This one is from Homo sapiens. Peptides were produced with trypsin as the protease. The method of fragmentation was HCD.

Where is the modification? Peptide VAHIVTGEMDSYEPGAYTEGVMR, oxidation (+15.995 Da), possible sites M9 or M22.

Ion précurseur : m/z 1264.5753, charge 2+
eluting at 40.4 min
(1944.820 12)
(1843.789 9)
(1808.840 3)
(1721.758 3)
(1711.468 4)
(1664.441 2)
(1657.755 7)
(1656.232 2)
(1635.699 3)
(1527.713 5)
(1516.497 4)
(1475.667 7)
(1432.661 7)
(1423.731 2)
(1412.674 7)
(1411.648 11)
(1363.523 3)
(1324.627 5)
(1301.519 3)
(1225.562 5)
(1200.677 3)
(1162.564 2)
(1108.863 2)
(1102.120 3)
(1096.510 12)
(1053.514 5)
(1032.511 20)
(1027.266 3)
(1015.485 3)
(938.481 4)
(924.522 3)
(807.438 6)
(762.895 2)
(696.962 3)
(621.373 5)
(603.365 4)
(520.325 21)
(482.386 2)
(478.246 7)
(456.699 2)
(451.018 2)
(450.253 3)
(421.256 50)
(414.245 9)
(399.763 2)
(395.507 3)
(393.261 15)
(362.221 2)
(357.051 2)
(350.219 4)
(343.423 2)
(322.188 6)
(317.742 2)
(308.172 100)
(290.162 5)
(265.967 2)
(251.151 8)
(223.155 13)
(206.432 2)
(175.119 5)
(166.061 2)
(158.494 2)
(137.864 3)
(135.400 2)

ion(s): y10 at 1096.510, b13 at 1432.661 and b16 at 1657.755 | fits: M22 | does not fit: M9. So it is M22: VAHIVTGEMDSYEPGAYTEGVM[Oxidation]R.

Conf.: 99%
Peaks accounted for: 308.172 is b3 | 421.256 is b4 | 520.325 is b5 | 1032.511 is y10-CH4SO | 393.261 is a4 | 223.155 is int(HI-CO) | 1096.510 is y10 | 1411.648 is y13-CH4SO | 414.245 is y4-CH4SO | 1843.789 is y17-CH4SO | 251.151 is int(HI) | 1432.661 is b13 | 1657.755 is b16 | 1475.667 is y13 | 478.246 is y4 | 322.188 is int(AHI) | 807.438 is b8 | 621.373 is b6 | 175.119 is y1 | 1053.514 is b10 | 290.162 is b3-H2O | 1324.627 is y12-CH4SO | 1225.562 is y11 | 603.365 is b6-H2O | 938.481 is b9 | 350.219 is int(HIV)